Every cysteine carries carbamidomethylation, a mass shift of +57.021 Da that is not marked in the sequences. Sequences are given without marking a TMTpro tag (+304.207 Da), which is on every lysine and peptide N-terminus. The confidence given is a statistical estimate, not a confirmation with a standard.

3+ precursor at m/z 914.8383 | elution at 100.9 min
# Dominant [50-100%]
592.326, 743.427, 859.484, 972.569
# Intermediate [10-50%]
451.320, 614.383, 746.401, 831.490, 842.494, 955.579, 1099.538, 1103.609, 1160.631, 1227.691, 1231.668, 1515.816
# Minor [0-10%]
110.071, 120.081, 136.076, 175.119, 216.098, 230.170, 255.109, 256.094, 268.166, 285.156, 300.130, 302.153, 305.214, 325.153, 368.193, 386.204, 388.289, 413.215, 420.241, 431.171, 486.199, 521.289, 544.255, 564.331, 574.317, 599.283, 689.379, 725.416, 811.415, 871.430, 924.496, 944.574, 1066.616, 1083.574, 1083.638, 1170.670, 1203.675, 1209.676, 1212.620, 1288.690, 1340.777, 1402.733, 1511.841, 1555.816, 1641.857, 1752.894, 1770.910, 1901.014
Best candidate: DTAPGLIMGAGNLGSQLVEYK
Match probability: 0.99
Runners-up: none found
Elemental formula: C109[13C]14H202N26[15N]4O37S | Monoisotopic mass: 2741.4919 Da | Cleavages seen: 20 of 20 | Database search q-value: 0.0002 | Source protein: Sortilin-related VPS10 domain containing receptor 2 (Sorcs2, D3ZW09) | Organism: Rattus norvegicus | Stretches of unproven order: none
Identified fragments: 859.484 = b_6 | 972.569 = b_7 | 743.427 = y_3 | 592.326 = b_3 | 842.494 = y_4 | 614.383 = y_2 | 746.401 = b_5 | 1103.609 = b_8 | 451.320 = y_1 | 1515.816 = b_13 | 1160.631 = b_9 | 955.579 = y_5 | 1227.691 = y_8 | 1231.668 = b_10 | 831.490 = a_6 | 725.416 = y_3-H2O | 1402.733 = b_12 | 420.241 = b_1 | 521.289 = b_2 | 1288.690 = b_11 | 1170.670 = y_7 | 1083.638 = y_6 | 564.331 = a_3 | 1555.816 = b_14-NH3 | 305.214 = intact tag | 944.574 = a_7 | 1066.616 = y_6-NH3 | 386.204 = LGSQ internal | 302.153 = IMG internal | 574.317 = b_3-H2O | 1901.014 = b_17 | 1641.857 = b_15-H2O | 1340.777 = y_9 | 689.379 = b_4 | 268.166 = PGL internal | 300.130 = GAGN internal | 216.098 = SQ internal | 1209.676 = y_8-H2O | 136.076 = immonium Y | 1511.841 = y_11 | 285.156 = GNL internal | 1203.675 = a_10

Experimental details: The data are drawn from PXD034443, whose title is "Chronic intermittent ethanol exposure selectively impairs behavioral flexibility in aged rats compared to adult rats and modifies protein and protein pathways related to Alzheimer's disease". Sample organism: Rattus norvegicus. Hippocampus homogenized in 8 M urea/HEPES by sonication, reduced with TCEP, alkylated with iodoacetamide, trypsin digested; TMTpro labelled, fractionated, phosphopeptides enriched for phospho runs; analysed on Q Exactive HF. Digest: trypsin. Mass spectrometer: Q Exactive HF.